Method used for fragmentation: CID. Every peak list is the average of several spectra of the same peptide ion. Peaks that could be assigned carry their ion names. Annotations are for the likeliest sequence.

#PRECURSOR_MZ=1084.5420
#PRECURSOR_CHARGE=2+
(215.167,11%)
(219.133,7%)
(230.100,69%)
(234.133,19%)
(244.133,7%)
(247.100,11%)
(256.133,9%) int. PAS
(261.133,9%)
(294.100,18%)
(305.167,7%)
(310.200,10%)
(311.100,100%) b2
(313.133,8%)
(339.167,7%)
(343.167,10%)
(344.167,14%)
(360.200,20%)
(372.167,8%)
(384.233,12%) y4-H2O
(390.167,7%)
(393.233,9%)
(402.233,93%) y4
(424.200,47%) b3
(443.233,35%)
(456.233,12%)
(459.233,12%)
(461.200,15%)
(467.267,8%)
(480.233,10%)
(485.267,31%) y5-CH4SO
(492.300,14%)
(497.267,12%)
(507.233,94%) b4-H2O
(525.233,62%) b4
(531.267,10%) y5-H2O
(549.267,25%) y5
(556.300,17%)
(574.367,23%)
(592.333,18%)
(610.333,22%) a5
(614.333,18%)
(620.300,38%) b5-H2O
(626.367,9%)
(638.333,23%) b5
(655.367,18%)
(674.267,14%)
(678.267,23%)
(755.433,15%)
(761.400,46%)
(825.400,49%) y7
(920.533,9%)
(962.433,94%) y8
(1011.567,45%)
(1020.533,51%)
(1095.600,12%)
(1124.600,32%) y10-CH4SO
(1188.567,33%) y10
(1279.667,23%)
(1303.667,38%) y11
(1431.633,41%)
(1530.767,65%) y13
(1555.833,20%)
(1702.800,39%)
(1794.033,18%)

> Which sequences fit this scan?
YM[+15.9949]LTIVQDILHFEM[+15.9949]PASK
Confidence: 99%
Runners-up: none close